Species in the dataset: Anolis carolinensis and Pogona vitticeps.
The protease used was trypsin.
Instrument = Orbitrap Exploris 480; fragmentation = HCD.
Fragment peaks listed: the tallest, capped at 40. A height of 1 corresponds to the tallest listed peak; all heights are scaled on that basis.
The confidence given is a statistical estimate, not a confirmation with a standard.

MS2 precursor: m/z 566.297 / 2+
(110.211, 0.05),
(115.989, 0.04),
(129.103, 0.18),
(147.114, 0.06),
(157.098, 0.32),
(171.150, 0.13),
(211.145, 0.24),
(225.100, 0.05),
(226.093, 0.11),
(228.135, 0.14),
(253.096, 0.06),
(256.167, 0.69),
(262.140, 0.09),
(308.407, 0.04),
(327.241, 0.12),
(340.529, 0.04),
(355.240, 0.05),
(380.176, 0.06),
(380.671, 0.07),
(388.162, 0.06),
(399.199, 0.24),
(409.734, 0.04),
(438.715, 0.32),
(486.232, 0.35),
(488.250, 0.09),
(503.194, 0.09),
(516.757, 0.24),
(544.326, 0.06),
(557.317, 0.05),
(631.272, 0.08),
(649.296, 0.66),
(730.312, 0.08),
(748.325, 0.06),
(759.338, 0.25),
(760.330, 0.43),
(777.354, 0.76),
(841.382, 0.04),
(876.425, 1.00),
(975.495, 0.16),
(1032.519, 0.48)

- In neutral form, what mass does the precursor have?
  1130.579 Da, the result of (m/z minus 1.00728) times 2.

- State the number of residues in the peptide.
  Residues: 10.

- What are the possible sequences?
  VGVVQYSHDK, very strong

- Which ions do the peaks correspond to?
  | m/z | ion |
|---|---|
| 129.103 | a2 |
| 147.114 | y1 |
| 157.098 | b2 |
| 225.100 | internal SH |
| 228.135 | internal VQ |
| 253.096 | internal HD |
| 256.167 | b3 |
| 262.140 | y2 |
| 380.176 | y6-H2O++ |
| 380.671 | y6-NH3++ |
| 388.162 | internal YSH |
| 399.199 | y3 |
| 438.715 | y7++ |
| 486.232 | y4 |
| 488.250 | y8++ |
| 516.757 | y9++ |
| 649.296 | y5 |
| 759.338 | y6-H2O |
| 760.330 | y6-NH3 |
| 777.354 | y6 |
| 876.425 | y7 |
| 975.495 | y8 |
| 1032.519 | y9 |

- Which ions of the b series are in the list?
  b2 and b3.

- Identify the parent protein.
  VWFA domain-containing protein (G1KD77, Anolis carolinensis), residues 67 to 76 (other genes whose proteins hold it: 1).

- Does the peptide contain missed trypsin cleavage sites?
  Missed sites: 0.